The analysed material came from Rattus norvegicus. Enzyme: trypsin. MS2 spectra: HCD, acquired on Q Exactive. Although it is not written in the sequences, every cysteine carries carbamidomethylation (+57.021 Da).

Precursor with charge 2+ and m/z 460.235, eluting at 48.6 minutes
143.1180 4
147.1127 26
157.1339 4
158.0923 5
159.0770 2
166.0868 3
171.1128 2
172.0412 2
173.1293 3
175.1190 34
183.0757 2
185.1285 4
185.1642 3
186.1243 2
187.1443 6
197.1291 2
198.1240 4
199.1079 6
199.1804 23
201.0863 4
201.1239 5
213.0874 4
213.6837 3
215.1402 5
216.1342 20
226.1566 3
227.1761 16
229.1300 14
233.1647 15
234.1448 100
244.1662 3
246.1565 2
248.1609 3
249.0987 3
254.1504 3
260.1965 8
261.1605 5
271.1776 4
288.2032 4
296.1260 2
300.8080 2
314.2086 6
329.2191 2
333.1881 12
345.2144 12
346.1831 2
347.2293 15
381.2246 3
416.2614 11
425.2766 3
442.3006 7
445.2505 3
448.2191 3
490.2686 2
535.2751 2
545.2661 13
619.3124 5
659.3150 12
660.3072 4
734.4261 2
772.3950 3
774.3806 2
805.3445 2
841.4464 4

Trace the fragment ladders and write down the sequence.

Precursor m/z 460.235 at 2+ works out to 918.455 Da neutral mass.

The y-ion series, read from the C-terminus, with a start of 19.018 (water plus a proton):
y1 175.1190: +156.1012 = R
y3 333.1881: +158.0691 = a gap consistent with A + S, or G + T
y4 448.2191: +115.0310 = D
y5 545.2661: +97.0470 = P
y6 659.3150: +114.0489 = N
y7 772.3950: +113.0800 = L/I
From the final y ion to the full peptide (MH+): 147.07 = F

So far the sequence reads FLNPD[gap 158.0691]R, with masses in place of the unread parts. Leu and Ile weigh the same, so both are written L.

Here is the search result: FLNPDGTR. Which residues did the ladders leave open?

158.0691: GT, 158.069 by calculation
The whole peptide comes to 918.456 Da, against 918.455 measured.

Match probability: 99%
Matched peaks:
y1-NH3 158.0923
y1 175.1190
a2 233.1647
b2 261.1605
y3 333.1881
y4 448.2191
y5 545.2661
y6 659.3150
y7 772.3950